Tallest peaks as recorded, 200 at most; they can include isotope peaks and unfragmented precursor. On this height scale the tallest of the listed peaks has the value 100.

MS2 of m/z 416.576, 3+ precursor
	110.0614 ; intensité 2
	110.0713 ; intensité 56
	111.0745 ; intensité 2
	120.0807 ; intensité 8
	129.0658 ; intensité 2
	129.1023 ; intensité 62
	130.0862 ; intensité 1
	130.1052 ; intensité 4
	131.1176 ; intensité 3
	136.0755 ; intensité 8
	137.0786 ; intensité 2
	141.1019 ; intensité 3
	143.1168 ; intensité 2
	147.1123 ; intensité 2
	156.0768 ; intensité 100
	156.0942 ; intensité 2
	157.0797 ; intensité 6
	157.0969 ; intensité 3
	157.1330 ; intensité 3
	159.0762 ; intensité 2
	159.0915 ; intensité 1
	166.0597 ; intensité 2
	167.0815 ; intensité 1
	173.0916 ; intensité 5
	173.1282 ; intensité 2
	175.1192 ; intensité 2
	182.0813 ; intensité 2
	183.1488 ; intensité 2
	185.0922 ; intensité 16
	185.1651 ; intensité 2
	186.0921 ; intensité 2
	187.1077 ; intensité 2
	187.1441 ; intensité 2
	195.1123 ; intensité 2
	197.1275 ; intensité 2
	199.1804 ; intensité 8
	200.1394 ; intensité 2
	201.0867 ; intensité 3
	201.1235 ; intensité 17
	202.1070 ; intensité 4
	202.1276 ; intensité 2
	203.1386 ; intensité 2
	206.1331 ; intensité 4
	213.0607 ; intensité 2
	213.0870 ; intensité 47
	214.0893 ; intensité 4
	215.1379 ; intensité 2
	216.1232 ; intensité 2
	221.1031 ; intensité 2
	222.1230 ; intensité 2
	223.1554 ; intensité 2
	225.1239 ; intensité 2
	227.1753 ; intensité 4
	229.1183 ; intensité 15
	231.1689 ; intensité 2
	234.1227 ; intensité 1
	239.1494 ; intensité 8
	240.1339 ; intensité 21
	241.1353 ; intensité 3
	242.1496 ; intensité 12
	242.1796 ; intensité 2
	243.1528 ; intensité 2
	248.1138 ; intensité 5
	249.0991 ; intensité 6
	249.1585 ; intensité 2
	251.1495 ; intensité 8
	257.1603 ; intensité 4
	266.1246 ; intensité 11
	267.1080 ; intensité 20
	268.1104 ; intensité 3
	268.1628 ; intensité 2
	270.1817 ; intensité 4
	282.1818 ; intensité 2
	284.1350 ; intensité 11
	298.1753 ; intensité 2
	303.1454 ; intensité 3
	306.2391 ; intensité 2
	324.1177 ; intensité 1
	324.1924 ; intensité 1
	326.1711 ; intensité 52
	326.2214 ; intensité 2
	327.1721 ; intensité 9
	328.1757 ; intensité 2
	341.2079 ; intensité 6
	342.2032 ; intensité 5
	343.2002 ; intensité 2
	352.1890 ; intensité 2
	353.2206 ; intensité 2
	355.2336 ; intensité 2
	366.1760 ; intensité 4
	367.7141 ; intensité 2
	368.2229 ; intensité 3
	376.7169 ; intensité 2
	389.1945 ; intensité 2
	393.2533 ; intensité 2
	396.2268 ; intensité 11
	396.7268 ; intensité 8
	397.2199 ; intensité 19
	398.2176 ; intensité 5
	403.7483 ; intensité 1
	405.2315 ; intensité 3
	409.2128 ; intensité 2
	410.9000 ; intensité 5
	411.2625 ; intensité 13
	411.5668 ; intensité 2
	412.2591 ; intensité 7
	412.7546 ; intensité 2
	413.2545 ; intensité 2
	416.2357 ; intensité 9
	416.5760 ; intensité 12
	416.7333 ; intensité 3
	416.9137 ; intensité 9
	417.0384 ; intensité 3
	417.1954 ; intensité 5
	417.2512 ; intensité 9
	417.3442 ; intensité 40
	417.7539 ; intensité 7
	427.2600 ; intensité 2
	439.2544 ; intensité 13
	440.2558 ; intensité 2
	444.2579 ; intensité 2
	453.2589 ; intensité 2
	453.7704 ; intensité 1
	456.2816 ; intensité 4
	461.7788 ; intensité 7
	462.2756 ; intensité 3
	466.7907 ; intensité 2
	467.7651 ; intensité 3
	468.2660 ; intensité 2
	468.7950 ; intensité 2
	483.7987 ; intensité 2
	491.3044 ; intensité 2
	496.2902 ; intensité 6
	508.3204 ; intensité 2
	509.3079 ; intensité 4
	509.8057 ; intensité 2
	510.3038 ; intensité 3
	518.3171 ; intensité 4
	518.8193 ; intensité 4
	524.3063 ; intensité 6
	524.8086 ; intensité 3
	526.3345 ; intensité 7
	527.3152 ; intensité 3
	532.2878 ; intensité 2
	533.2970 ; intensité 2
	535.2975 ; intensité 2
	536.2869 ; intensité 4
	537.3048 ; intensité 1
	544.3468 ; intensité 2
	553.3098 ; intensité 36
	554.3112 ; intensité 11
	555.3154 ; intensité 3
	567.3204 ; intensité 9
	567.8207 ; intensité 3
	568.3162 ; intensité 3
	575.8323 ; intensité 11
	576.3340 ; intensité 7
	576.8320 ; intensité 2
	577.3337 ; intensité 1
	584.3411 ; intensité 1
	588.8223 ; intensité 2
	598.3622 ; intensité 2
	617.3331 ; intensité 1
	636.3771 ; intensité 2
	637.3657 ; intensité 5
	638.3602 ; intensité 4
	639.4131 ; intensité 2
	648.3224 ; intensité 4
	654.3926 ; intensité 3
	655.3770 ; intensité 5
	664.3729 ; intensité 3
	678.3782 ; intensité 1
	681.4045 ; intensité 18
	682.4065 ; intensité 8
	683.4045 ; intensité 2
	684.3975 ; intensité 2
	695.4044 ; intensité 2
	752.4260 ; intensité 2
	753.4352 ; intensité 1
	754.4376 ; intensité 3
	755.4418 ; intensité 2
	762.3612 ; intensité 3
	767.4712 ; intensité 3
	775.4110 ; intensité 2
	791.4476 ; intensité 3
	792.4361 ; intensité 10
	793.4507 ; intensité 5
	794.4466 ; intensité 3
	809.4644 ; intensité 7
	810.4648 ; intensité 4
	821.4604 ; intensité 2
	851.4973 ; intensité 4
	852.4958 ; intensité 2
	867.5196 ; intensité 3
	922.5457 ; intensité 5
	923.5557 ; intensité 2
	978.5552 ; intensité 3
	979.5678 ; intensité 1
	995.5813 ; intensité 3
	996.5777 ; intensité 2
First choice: PDLIQKGVIQH [secure]
Modifications: none | Formula: C56H94N16O16 | Theoretical neutral mass: 1246.7034 Da | Share of listed intensity explained: 65% | Backbone bonds with an ion: 10 of 10 | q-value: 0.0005 | Observed mass: 1246.706 Da | Order taken from the database: none
Identified fragments:
| m/z | ion |
|---|---|
| 110.07 | imm. H |
| 111.07 | imm. H 13C |
| 129.10 | int. GV-CO |
| 130.11 | int. GV-CO 13C |
| 156.08 | y1 |
| 157.08 | y1 13C |
| 157.10 | int. GV |
| 185.09 | a2 |
| 199.18 | int. LI-CO |
| 201.12 | int. DL-CO |
| 202.13 | int. DL-CO 13C |
| 213.09 | b2 |
| 214.09 | b2 13C |
| 227.18 | int. LI |
| 229.12 | int. DL |
| 240.13 | y4-NH3++ |
| 242.15 | int. IQ |
| 243.15 | int. IQ 13C |
| 257.16 | int. QK |
| 266.12 | y2-H2O |
| 267.11 | y2-NH3 |
| 268.11 | y2-NH3 13C |
| 270.18 | int. GVI |
| 284.14 | y2 |
| 298.18 | a3 |
| 326.17 | b3 |
| 327.17 | b3 13C |
| 328.18 | b3 13C2 |
| 341.21 | y6++ |
| 342.20 | int. DLI |
| 355.23 | int. LIQ |
| 367.71 | b7-H2O++ |
| 376.72 | b7++ |
| 397.22 | y3 |
| 405.23 | y7++ |
| 410.90 | precursor-NH3+++ |
| 411.26 | a4 |
| 416.58 | precursor+++ |
| 416.91 | precursor+++ 13C |
| 417.25 | precursor+++ 13C2 |
| 439.25 | b4 |
| 440.26 | b4 13C |
| 453.26 | y8-NH3++ |
| 461.78 | y8++ |
| 496.29 | y4 |
| 518.32 | y9++ |
| 518.82 | y9++ 13C |
| 536.29 | y5-NH3 |
| 553.31 | y5 |
| 554.31 | y5 13C |
| 555.32 | y5 13C2 |
| 575.83 | y10++ |
| 576.33 | y10++ 13C |
| 576.83 | y10++ 13C2 |
| 577.33 | y10++ 13C3 |
| 664.37 | y6-NH3 |
| 678.38 | b6-NH3 |
| 681.40 | y6 |
| 682.41 | y6 13C |
| 683.40 | y6 13C2 |
| 695.40 | b6 |
| 752.43 | b7 |
| 753.44 | b7 13C |
| 792.44 | y7-NH3 |
| 809.46 | y7 |
| 810.46 | y7 13C |
| 851.50 | b8 |
| 852.50 | b8 13C |
| 922.55 | y8 |
| 923.56 | y8 13C |

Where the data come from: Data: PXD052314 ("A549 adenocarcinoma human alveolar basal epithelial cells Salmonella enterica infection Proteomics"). The study's record names Escherichia coli and Homo sapiens. The study asks whether proteasome-derived peptides act as antimicrobial defense peptides and how proteasome composition changes during bacterial infection. A549 lung epithelial cells were infected with Salmonella enterica for 1 or 4 hours in triplicate and analysed by whole-cell shotgun proteomics, peptidomics of proteasome-derived peptides (MAPP) and proteasome pull-down proteomics. The sample: strain: A549; material: cells. No digest: the peptides were measured without adding a protease. Instrument and fragmentation method: Orbitrap Exploris 480, HCD.